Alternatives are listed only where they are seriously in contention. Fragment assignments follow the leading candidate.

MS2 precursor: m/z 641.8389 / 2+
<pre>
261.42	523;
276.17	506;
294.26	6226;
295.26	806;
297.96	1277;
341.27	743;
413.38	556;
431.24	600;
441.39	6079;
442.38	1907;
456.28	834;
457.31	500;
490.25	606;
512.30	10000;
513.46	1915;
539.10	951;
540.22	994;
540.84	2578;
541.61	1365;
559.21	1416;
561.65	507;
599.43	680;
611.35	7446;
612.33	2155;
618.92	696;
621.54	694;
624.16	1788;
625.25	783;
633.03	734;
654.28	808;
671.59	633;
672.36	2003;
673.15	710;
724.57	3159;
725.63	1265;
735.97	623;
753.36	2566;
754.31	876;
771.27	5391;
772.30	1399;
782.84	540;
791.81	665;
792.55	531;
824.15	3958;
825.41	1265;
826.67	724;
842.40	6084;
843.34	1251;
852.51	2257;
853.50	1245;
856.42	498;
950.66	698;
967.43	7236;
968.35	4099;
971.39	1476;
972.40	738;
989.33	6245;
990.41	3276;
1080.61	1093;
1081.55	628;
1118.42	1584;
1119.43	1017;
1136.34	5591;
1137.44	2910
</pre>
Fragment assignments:
294.26  y2
441.39  y3
512.30  y4
611.35  y5
724.57  y6
852.51  y7
967.43  y8
1080.61  y9
540.84  y9²⁺
431.24  b4
559.21  b5
672.36  b6
771.27  b7
842.40  b8
989.33  b9
1136.34  b10
276.17  y2-H2O
654.28  b6-H2O
753.36  b7-H2O
825.41  b8-NH3
971.39  b9-H2O
1118.42  b10-H2O
633.03  precursor-H2O²⁺
442.38  y3 isotope
513.46  y4 isotope
612.33  y5 isotope
725.63  y6 isotope
772.30  b7 isotope
843.34  b8 isotope
853.50  y7 isotope
968.35  y8 isotope
990.41  b9 isotope
1081.55  y9 isotope
1119.43  b10-H2O isotope
1137.44  b10 isotope
Proposed peptides: {"DSIDQIVAFFK": "very high, 99%"}
Mods: none; Molecular formula: C60H91N13O18; Theoretical neutral mass: 1281.6605 Da; Precursor error: +2.1 ppm; Bonds covered: 9 of 10; Observed mass: 1281.663 Da

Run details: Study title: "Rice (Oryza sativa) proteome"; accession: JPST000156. The biological material was derived from Oryza sativa. Shotgun proteogenomics of undifferentiated cultured rice cells to build a proteome database that maps peptides to the rice genome and finds novel gene features. Tryptic digests were analysed unfractionated or after strong cation exchange or isoelectric focusing fractionation. Sample details: material: undifferentiated cultured cells; extract: tryptic digest. The sample was digested using trypsin. The measurements were made on LTQ Orbitrap. Fragment tolerance: 0.5 m/z.